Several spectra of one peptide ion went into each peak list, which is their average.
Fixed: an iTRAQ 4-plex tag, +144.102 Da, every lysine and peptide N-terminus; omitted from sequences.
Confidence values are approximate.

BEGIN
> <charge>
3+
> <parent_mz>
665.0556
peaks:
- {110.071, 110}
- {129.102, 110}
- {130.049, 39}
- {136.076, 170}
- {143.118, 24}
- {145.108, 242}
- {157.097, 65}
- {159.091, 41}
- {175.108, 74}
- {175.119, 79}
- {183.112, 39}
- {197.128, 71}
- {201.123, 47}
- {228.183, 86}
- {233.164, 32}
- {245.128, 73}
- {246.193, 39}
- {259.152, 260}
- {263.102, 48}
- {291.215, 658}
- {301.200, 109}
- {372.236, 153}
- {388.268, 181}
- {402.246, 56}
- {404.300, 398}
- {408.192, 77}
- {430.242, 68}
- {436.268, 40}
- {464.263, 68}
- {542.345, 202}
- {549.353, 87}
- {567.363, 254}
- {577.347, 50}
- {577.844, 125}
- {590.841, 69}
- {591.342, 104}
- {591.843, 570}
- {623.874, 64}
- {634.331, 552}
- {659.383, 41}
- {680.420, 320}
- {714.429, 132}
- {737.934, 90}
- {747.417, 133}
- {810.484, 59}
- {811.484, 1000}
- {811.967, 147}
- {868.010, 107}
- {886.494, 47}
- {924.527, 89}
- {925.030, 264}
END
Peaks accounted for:
291.215  y1 +K
404.300  y2 +L
567.363  y3 +Y
714.429  y4 +F
811.484  y5 +P
542.345  y6++ +K
623.874  y7++ +Y
680.420  y8++ +L
737.934  y9++ +D
868.010  y11++ +IF
259.152  b1 +N
372.236  b2 +I
634.331  b4 +FD
747.417  b5 +L
591.843  b7++ +YK
549.353  y3-H2O
659.383  precursor-NH3+++
245.128  int PF
263.102  int FD
408.192  int PFY
436.268  int YK
136.076  imm Y
145.108  whole tag
Best hit: NIFDLYKPFYLK (99%)
Modifications: only the fixed ones; Explained intensity: 71%; Bond coverage: 11 of 11

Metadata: Source organism: Plasmodium falciparum. Fragment ions were generated by HCD.